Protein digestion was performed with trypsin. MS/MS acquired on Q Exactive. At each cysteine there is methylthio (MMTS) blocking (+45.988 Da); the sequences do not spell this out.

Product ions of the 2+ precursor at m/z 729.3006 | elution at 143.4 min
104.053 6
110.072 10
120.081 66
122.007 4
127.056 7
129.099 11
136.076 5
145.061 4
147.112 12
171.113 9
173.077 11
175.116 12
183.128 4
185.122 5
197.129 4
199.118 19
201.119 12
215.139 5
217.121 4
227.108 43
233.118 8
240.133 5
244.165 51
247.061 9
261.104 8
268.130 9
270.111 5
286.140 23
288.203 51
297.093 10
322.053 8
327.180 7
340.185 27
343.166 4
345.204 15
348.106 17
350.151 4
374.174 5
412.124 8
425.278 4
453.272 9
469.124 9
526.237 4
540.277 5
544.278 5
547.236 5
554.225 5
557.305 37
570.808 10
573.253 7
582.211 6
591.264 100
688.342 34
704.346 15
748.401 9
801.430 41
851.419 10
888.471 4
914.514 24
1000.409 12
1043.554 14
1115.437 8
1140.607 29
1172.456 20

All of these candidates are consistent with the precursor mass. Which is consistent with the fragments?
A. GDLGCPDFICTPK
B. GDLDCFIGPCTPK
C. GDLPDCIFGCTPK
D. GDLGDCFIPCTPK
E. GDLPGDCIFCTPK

Answer: D, GDLGDCFIPCTPK. Matched b and y ion counts: 6 for A, 5 for B, 4 for C, 10 for D and 4 for E.

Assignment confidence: 99%
Annotated peaks:
imm F 120.081
a2 145.061
y1 147.112
y2 244.165
b3-H2O 268.130
b3 286.140
internal GDC 322.053
b4 343.166
internal PCT 348.106
internal GDCF 469.124
y5-H2O 573.253
y5 591.264
y6 704.346
y7 851.419
y8 1000.409
y9 1115.437
y10 1172.456
Another precursor seems to contribute: LGFPEIIMPGDIR, charge 2, m/z 729.39; its peaks: b2 171.113, y2 288.203, b5 544.278, y5 557.305, y6 688.342, y7 801.430, y8 914.514, y9 1043.554, y10 1140.607